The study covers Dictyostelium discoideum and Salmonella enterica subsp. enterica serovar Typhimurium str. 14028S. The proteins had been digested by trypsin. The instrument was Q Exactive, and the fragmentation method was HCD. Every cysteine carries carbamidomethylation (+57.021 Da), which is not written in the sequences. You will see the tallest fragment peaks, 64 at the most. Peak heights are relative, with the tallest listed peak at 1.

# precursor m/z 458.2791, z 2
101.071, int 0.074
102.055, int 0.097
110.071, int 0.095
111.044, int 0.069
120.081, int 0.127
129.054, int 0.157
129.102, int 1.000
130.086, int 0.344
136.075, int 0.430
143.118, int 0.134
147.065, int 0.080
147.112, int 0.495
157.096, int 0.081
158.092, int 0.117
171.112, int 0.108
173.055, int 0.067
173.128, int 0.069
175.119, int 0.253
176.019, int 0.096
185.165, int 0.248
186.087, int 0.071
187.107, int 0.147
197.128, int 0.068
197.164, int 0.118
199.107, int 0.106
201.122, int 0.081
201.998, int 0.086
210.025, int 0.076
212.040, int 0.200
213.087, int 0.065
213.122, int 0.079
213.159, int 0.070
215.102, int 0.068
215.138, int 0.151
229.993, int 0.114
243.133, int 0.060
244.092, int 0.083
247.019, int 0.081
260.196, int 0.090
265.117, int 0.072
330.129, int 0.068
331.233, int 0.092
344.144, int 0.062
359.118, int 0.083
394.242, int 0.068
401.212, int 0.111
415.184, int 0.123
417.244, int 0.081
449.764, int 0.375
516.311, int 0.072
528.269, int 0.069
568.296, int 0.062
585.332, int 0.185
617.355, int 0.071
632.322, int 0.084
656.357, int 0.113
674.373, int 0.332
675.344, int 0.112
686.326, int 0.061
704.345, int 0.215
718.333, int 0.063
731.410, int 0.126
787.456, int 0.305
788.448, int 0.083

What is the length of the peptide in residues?
Number of residues: 8.

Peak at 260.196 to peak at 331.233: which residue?
The spacing of 71.037 matches alanine (A), whose residue mass is 71.037.

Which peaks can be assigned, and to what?
y(1) +K = 147.112, y(2) +L = 260.196, y(3) +A = 331.233, y(6) +DEV = 674.373, y(7) +I = 787.456, b(6) = 656.357, y(1)-H2O = 129.102, y(1)-NH3 = 130.086, b(5)-NH3 = 568.296, precursor-NH3^2 = 449.764, internal-DEV = 344.144, internal-DEVA = 415.184, imm(E) = 102.055

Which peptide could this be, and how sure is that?
* KIDEVALK (confidence 0.99)